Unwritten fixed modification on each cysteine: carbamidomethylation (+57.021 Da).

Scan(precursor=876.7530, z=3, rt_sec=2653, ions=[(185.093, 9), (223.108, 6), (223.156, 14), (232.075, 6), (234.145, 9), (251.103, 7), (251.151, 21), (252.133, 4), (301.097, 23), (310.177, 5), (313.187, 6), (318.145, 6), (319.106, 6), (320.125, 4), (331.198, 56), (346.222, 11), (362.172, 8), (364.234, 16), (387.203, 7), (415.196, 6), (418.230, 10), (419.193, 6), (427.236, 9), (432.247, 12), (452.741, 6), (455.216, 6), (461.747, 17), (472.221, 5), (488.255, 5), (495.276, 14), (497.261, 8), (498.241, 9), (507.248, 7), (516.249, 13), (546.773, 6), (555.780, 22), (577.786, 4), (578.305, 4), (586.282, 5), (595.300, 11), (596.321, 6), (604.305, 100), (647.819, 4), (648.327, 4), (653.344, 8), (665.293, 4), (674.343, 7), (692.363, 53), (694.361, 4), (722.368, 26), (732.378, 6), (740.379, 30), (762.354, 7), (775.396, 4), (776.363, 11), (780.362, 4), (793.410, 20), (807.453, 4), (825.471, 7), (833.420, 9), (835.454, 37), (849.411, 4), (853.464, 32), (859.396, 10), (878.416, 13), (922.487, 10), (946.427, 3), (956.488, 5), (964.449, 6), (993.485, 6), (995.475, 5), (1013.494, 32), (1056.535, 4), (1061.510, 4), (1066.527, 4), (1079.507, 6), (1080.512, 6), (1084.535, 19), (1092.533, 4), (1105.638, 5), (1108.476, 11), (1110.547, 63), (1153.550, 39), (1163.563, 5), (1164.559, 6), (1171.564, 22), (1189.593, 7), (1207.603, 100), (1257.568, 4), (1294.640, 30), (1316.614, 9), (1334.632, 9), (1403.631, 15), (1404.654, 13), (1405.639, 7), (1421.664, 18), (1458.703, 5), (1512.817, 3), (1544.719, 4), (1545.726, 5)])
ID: HLIMTGSICASYSPPGYTPYTPSK
Reliability: near certain, 99%
Chemical formula: C118H178N28O36S2 | Monoisotopic mass: 2627.2400 Da | Intensity explained: 82% | Backbone bonds with an ion: 20 of 23 | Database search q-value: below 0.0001 | Precursor neutral mass: 2627.237 Da | Residues the ladder does not order: H1-L2, P15-G16, S23-K24
Interpreted peaks: 234.145 -> y2 +SK; 331.198 -> y3 +P; 432.247 -> y4 +T; 595.300 -> y5 +Y; 692.363 -> y6 +P; 793.410 -> y7 +T; 956.488 -> y8 +Y; 1110.547 -> y10 +PG; 555.780 -> y10 2+; 1207.603 -> y11 +P; 604.305 -> y11 2+; 1294.640 -> y12 +S; 647.819 -> y12 2+; 1544.719 -> y14 +SY; 251.151 -> b2 +HL; 364.234 -> b3 +I; 495.276 -> b4 +M; 596.321 -> b5 +T; 653.344 -> b6 +G; 740.379 -> b7 +S; 853.464 -> b8 +I; 427.236 -> b8 2+; 1013.494 -> b9 +C; 507.248 -> b9 2+; 1084.535 -> b10 +A; 1171.564 -> b11 +S; 586.282 -> b11 2+; 1334.632 -> b12 +Y; 1421.664 -> b13 +S; 313.187 -> y3-H2O; 674.343 -> y6-H2O; 775.396 -> y7-H2O; 1092.533 -> y10-H2O; 546.773 -> y10-H2O 2+; 1189.593 -> y11-H2O; 346.222 -> b3-H2O; 578.305 -> b5-H2O; 722.368 -> b7-H2O; 835.454 -> b8-H2O; 418.230 -> b8-H2O 2+; 995.475 -> b9-H2O; 498.241 -> b9-H2O 2+; 1066.527 -> b10-H2O; 1153.550 -> b11-H2O; 1316.614 -> b12-H2O; 1403.631 -> b13-H2O; 223.156 -> a2; 825.471 -> a8; 1056.535 -> a10; 185.093 -> SP internal; 223.108 -> SY-CO internal; 232.075 -> CA internal; 251.103 -> SY internal; 252.133 -> PPG internal; 301.097 -> CAS-H2O internal; 318.145 -> PGY internal; 319.106 -> CAS internal; 362.172 -> YTP internal; 415.196 -> PPGY internal; 419.193 -> PGYT internal; 516.249 -> PPGYT internal; 648.327 -> y12 2+ M+1; 1545.726 -> y14 M+1

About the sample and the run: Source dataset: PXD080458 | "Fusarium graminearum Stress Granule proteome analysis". Sample source (organism): Fusarium graminearum. Experimental condition: extract: stress granule-enriched fraction. The digesting enzyme was trypsin. Data were collected on Q Exactive.